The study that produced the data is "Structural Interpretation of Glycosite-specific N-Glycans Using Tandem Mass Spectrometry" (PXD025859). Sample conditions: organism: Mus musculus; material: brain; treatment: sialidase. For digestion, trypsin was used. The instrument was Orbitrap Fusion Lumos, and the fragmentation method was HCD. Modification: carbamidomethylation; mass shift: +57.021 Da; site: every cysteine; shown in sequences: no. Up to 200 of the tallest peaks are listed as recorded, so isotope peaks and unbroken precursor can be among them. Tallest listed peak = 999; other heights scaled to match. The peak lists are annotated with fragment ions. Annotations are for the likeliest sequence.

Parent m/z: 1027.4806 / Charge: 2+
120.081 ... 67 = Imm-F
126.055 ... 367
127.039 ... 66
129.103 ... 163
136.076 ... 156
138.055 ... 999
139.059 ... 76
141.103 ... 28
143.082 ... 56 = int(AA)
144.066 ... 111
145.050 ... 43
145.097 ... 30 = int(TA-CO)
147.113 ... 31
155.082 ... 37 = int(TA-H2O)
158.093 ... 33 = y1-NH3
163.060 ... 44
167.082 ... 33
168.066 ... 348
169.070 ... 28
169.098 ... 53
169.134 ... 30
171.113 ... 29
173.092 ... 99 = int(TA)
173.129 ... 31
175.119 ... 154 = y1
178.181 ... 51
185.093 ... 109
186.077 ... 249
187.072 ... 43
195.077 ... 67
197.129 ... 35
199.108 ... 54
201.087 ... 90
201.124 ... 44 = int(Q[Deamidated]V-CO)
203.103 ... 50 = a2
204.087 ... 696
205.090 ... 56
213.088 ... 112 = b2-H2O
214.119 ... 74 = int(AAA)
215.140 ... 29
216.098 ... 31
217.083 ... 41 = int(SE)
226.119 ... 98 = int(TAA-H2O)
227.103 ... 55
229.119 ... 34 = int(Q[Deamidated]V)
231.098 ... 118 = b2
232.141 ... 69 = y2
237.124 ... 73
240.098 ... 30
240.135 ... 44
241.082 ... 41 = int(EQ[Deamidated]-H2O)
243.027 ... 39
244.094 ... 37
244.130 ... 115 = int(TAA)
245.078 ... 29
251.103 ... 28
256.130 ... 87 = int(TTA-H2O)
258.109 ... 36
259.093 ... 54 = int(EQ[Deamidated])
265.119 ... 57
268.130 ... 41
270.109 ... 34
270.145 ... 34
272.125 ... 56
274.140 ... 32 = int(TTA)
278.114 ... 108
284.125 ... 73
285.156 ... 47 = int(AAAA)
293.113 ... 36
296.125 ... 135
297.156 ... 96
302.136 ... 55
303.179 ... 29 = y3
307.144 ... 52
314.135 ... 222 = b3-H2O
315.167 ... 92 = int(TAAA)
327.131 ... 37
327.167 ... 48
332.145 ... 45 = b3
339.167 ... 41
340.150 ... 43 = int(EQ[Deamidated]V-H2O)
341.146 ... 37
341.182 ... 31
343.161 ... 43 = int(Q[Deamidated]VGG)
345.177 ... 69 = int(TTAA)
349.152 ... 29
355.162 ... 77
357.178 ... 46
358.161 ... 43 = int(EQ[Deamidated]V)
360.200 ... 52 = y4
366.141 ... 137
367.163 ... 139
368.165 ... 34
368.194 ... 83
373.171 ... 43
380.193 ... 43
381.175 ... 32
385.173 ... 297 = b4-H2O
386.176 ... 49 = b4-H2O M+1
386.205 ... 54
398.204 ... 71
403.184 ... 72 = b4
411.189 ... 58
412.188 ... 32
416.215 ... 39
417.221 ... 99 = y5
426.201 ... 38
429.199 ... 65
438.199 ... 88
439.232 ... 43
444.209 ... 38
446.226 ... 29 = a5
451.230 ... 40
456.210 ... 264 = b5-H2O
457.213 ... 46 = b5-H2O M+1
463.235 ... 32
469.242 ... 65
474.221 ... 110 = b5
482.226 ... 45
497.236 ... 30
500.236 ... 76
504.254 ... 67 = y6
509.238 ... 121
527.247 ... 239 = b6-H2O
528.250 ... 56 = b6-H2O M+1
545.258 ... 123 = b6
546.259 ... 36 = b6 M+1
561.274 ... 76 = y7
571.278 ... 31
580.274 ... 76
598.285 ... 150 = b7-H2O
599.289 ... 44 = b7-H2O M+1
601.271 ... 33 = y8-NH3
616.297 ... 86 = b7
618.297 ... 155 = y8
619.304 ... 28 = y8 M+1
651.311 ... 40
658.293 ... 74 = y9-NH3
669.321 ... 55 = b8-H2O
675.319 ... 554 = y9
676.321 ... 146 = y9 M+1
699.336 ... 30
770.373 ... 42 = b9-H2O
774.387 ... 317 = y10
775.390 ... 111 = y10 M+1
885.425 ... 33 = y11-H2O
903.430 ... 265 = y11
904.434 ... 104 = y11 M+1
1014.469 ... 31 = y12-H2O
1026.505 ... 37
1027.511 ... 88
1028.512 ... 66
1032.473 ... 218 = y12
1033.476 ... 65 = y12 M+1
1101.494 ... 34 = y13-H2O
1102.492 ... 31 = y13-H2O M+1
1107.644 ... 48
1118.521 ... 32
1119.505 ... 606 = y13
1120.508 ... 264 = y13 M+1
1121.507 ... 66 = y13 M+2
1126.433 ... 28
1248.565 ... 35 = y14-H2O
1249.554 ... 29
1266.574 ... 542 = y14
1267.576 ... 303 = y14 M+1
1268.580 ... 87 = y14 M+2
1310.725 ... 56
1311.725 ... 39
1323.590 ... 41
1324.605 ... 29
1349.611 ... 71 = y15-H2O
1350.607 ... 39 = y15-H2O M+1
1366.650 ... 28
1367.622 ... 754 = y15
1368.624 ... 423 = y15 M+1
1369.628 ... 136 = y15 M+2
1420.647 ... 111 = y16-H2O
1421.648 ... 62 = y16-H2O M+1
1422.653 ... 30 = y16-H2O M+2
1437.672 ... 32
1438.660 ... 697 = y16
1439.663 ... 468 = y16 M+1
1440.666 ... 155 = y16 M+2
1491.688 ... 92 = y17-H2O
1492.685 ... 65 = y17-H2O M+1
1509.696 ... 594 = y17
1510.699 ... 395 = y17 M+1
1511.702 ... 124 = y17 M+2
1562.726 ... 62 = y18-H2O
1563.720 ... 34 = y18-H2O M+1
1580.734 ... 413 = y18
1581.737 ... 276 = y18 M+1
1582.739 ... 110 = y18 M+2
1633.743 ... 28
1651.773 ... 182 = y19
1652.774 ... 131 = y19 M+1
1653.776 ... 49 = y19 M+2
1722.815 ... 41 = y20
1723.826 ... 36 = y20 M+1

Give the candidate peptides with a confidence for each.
{"Q[Deamidated]TTAAAAATFSEQ[Deamidated]VGGGSGGAGR": 0.99}

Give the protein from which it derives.
Synapsin-1 (SYN1, P17600, Homo sapiens), residues 86 to 108; the same sequence is also encoded elsewhere (other genes: 2).

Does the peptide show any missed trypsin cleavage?
None were missed.

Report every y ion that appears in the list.
y1, y2, y3, y4, y5, y6, y7, y8, y9, y10, y11, y12, y13, y14, y15, y16, y17, y18, y19 and y20.